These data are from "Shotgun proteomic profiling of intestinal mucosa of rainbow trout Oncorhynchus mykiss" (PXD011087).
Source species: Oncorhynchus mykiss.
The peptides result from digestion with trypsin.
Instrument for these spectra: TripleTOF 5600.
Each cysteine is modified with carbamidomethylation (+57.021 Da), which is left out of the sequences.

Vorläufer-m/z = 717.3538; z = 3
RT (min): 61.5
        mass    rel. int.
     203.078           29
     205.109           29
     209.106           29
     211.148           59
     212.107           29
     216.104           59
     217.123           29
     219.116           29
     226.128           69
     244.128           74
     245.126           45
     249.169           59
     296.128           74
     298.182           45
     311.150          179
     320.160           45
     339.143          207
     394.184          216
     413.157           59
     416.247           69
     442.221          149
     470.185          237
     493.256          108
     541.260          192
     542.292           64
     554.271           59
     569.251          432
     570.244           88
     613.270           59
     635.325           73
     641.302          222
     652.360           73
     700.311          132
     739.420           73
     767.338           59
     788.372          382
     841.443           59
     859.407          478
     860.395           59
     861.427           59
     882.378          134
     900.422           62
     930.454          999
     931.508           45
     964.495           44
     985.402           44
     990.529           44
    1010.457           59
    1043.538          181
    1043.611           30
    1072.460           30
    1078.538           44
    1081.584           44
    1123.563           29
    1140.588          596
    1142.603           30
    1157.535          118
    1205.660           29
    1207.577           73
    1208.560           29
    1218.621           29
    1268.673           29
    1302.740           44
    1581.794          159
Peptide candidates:
1. GSGHMVPTDKPIAAFTMFSR | 0.99
Chemical formula: C95H148N26O27S2
Mass error: -2.5 ppm
Explained intensity: 62%
Bond coverage: 11 of 19
Observed mass: 2149.040 Da
Peaks accounted for: 641.30 -> y5; 788.37 -> y6; 859.41 -> y7; 930.45 -> y8; 1043.54 -> y9; 1140.59 -> y10; 1268.67 -> y11; 1581.79 -> y14; 339.14 -> b4; 470.19 -> b5; 569.25 -> b6; 767.34 -> b8; 882.38 -> b9; 1010.46 -> b10; 554.27 -> b11²⁺; 245.13 -> y2-NH3; 1123.56 -> y10-NH3; 541.26 -> a6; 244.13 -> internal DK; 320.16 -> internal AFT